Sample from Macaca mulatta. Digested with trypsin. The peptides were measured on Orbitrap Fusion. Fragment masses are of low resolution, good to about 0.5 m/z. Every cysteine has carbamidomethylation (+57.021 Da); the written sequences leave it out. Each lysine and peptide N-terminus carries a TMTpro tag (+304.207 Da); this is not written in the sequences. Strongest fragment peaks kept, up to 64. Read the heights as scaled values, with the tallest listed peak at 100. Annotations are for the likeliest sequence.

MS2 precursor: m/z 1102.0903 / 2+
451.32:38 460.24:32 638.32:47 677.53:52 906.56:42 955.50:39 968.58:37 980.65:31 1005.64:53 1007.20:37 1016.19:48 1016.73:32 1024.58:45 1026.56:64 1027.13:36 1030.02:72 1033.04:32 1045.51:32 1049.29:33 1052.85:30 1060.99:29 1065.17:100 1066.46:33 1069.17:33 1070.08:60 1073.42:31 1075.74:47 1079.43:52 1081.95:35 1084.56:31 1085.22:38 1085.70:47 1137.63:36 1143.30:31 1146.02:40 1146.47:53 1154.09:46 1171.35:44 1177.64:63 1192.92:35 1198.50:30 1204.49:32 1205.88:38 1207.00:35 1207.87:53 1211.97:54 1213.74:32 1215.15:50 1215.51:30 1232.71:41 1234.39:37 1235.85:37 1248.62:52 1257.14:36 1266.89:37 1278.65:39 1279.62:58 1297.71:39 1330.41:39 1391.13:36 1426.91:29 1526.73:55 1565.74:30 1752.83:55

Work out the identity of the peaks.
451.32 y1, 677.53 y3, 906.56 y5, 1005.64 y6, 1177.64 y8, 1248.62 y9, 1565.74 y11, 638.32 b3, 955.50 b5, 1026.56 b6, 1198.50 b8, 1297.71 b9, 1526.73 b11, 1752.83 b13, 1279.62 b9-H2O

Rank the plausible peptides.
AFDMWAGDVNDLLK (confidence 99%)